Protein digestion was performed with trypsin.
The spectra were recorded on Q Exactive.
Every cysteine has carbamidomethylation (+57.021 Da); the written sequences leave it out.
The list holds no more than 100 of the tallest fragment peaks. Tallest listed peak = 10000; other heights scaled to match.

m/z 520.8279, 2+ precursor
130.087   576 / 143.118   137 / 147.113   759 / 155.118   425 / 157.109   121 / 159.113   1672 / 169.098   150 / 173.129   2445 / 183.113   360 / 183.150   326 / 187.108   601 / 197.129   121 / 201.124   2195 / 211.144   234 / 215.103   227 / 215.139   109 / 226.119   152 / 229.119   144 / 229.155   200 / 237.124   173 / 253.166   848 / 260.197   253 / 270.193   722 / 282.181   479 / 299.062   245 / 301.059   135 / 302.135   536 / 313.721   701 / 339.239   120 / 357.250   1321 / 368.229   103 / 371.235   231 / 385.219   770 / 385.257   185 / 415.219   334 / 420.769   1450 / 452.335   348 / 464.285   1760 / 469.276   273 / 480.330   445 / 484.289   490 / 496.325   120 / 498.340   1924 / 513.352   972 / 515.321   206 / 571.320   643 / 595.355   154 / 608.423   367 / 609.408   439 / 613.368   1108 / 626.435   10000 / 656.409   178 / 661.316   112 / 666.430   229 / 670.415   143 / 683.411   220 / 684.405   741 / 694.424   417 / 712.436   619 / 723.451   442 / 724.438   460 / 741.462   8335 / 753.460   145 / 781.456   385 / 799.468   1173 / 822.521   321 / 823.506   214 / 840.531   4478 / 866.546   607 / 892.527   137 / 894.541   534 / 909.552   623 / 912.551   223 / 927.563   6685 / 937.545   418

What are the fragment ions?
y5 at 626.435, y6 at 741.462, y8 at 927.563, y7 at 840.531, a2 at 173.129, b2 at 201.124, y8²⁺ at 464.285, int(SV-CO) at 159.113, y7²⁺ at 420.769, y3 at 357.250, y4 at 513.352, int(DLR) at 385.219, y1 at 147.113, b6 at 684.405, int(LR) at 270.193, y5²⁺ at 313.721, y8-H2O at 909.552, a8 at 866.546, int(SV) at 187.108, y1-NH3 at 130.087, int(SVD) at 302.135, b8 at 894.541, int(VDLR) at 484.289, b3-H2O at 282.181, y6-NH3 at 724.438, int(LRPL) at 480.330, y6-H2O at 723.451, y5-NH3 at 609.408, b7 at 781.456, b2-H2O at 183.113, b4 at 415.219, int(PL-CO) at 183.150, y7-H2O at 822.521, y2 at 260.197, int(PL) at 211.144, y6²⁺ at 371.235, int(VD) at 215.103, y7-NH3 at 823.506, a6 at 656.409, int(SV-H2O) at 169.098, a7 at 753.460, int(DL) at 229.119, y4-NH3 at 496.325, y3-H2O at 339.239

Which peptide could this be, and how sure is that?
LSVDLRPLK
Estimated confidence: 0.99

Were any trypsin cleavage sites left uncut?
It has none.

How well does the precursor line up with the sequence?
The calculated m/z equals 520.8268; accordingly, the error equals +2.2 ppm.

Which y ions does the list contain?
y1, y2, y3, y4, y5, y6, y7 and y8.

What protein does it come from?
Myosin-binding protein C, slow-type (Mybpc1, A0A571BEN1), residues 413 to 421.